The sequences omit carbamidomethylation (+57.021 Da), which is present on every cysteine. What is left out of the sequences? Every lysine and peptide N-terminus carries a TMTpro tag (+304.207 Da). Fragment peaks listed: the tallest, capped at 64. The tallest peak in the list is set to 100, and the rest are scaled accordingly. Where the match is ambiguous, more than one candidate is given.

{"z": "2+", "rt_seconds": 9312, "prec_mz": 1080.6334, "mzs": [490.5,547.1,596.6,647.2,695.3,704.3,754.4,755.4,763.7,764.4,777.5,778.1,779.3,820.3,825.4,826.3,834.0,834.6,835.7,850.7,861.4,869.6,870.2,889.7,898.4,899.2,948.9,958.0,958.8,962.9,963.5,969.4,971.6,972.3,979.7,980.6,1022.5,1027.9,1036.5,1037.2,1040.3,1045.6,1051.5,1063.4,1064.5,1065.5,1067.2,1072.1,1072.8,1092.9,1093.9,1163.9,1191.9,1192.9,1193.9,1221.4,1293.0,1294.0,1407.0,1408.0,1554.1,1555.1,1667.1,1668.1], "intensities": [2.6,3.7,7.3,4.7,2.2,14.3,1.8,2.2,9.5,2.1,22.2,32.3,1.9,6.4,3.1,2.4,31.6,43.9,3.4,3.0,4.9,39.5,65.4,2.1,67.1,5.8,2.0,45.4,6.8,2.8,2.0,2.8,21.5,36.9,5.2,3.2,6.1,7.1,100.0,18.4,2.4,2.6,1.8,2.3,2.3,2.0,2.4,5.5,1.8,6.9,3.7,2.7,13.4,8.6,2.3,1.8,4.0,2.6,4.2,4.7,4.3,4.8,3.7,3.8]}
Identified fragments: 704.3 [b7²⁺]; 754.4 [y7]; 777.5 [b8²⁺]; 834.0 [b9²⁺]; 850.7 [b2]; 869.6 [b10²⁺]; 898.4 [b11²⁺]; 969.4 [y9]; 971.6 [b12²⁺]; 979.7 [b3]; 980.6 [b3 iso1]; 1036.5 [b13²⁺]; 1092.9 [b4]; 1093.9 [b4 iso1]; 1163.9 [a5]; 1191.9 [b5]; 1192.9 [b5 iso1]; 1293.0 [b6]; 1294.0 [b6 iso1]; 1407.0 [b7]; 1554.1 [b8]; 1555.1 [b8 iso1]; 1667.1 [b9]; 1668.1 [b9 iso1]
Candidates, best first:
  LKEIVTNFLAGFEA, confident
PTMs: only the fixed ones
Calculated mass: 2159.2487 Da
Precursor mass error: +1.6 ppm
Matched intensity: 51%
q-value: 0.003
Neutral mass: 2159.252 Da

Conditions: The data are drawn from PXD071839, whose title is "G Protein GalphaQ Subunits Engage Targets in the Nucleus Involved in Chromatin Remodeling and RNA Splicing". Sample origin: Homo sapiens. Sample details: strain: HEK293A; material: cells; extract: streptavidin pulldown of biotinylated proteins; multiplexed conditions: Galphaq(Q209L)-TurboID, Galphaq(wild type)-TurboID, TurboID-CaaX control. The proteins were cleaved with trypsin. Fragmentation by CID; spectra measured on Orbitrap Fusion. Fragment m/z values are accurate only to about 0.5.